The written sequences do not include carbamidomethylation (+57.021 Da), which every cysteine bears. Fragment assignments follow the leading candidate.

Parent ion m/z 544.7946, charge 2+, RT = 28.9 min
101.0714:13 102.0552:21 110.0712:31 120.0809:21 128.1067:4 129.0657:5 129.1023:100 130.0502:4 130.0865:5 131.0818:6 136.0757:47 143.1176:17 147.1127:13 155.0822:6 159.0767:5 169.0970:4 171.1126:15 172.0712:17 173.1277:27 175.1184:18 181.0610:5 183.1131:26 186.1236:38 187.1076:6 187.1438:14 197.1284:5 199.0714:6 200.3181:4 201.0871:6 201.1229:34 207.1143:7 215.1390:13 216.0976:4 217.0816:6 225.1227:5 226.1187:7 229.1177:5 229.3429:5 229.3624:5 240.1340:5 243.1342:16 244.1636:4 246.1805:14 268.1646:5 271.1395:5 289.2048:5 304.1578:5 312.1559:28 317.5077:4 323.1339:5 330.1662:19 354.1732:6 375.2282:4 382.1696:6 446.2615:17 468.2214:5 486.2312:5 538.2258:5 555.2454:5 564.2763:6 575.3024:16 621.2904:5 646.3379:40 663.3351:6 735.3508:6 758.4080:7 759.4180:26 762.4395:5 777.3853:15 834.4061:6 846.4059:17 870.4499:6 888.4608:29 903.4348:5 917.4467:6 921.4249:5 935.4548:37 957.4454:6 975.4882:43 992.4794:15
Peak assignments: 147.1127 y1, 246.1805 y2, 375.2282 y3, 446.2615 y4, 575.3024 y5, 646.3379 y6, 759.4180 y7, 888.4608 y8, 975.4882 y9, 201.1229 b2, 330.1662 b3, 129.1023 y1-H2O, 130.0865 y1-NH3, 870.4499 y8-H2O, 183.1131 b2-H2O, 312.1559 b3-H2O, 173.1277 a2, 102.0552 imm. E
Peptide: LSELAEAEVK - high
Formula: C47H81N11O18 | Calculated monoisotopic mass: 1087.5761 Da | Error: -1.3 ppm | Source protein: DUF3549 domain-containing protein (VC_0886, Q9KTL6) | Location: 218-227 | Protein's organism: Vibrio cholerae | Residues the ladder does not order: none

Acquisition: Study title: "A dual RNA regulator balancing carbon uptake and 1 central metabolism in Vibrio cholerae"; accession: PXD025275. Organism(s): Vibrio cholerae O1 biovar El Tor str. N16961. Recorded for this sample: material: cell lysate immunoprecipitate; genotype: wild type with SPA-tagged vcdP over-expression plasmid; treatment: anti-FLAG pull-down; medium: LB; time: mid-log phase. Proteins were digested with trypsin. The measurements used Q Exactive Plus as the mass spectrometer and HCD for fragmentation.